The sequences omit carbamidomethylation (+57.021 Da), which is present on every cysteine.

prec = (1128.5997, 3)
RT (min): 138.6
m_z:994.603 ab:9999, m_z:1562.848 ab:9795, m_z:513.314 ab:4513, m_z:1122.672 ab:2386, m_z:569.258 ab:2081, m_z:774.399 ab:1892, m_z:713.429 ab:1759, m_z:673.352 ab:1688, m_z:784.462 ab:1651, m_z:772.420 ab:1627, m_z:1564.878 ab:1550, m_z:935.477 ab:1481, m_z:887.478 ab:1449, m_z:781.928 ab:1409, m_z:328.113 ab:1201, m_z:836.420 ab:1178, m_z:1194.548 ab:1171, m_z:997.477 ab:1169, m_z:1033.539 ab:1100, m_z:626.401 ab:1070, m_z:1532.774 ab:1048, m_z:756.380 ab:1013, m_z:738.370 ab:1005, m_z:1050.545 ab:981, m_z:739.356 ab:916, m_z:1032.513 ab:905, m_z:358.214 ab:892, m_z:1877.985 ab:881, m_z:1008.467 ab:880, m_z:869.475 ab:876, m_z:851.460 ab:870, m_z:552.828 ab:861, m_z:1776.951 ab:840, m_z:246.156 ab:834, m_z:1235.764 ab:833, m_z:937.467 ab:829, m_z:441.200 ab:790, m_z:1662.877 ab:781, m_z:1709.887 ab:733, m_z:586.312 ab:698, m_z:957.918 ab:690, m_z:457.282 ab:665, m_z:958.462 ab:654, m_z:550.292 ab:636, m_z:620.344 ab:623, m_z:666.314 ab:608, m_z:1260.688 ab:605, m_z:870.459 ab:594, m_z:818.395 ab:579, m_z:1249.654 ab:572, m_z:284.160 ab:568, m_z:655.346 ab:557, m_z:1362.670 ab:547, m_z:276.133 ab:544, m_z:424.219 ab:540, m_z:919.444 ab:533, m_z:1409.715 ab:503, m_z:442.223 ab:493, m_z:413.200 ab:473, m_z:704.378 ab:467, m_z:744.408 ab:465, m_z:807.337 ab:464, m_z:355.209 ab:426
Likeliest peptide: STISASNLIYPIFVTDVPDDIQPIASLPGIAR
Chance of being right: 90%
Monoisotopic mass: 3382.8024 Da | Explained intensity: 66% | Bonds covered: 15 of 31 | Source protein: Delta-aminolevulinic acid dehydratase (Alad, G3HHZ9) | Position in protein: 24-55 | Protein's organism: Cricetulus griseus
Explained peaks: 246.156 [y2] | 284.160 [b3-H2O] | 328.113 [int PDD] | 358.214 [int PIF] | 413.200 [int TDVP] | 441.200 [int PDDI] | 442.223 [b5-H2O] | 457.282 [int PIFV] | 513.314 [y5] | 552.828 [y11-H2O++] | 569.258 [int PDDIQ] | 626.401 [y6] | 673.352 [int PIFVTD] | 713.429 [y7] | 756.380 [b8-H2O] | 774.399 [b8] | 781.928 [y15++] | 784.462 [y8] | 869.475 [b9-H2O] | 870.459 [b9-NH3] | 887.478 [b9] | 994.603 [y10] | 1050.545 [b10] | 1122.672 [y11] | 1235.764 [y12] | 1260.688 [b12] | 1562.848 [y15] | 1776.951 [y17] | 1877.985 [y18]

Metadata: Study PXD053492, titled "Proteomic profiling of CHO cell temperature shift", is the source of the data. The sample originates from Cricetulus griseus. Enzyme: trypsin. Peptides were fragmented with HCD and the spectra were recorded on Orbitrap Eclipse.